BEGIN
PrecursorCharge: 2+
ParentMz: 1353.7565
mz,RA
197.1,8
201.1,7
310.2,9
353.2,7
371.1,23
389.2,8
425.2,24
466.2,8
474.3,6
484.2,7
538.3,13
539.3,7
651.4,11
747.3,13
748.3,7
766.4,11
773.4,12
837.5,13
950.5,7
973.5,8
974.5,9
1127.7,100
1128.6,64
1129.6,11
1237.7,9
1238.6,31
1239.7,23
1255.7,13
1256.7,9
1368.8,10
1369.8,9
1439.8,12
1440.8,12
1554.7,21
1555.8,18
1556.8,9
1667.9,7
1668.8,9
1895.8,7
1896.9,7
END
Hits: no reliable match
Precursor neutral mass: 2705.498 Da

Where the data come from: The sample was obtained from Homo sapiens. Human Hsp90β phosphorylation at two linker serines was measured in cultured cell lines by targeted mass spectrometry, and compared across stresses, drugs and cellular compartments. Wild type and a non-phosphorylatable double alanine mutant were also compared for interacting proteins. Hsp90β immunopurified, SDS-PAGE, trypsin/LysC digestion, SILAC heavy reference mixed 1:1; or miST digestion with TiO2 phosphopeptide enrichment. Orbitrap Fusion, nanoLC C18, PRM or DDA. Spectra were acquired on Orbitrap Fusion. Fragment masses are of low resolution, good to about 0.5 m/z.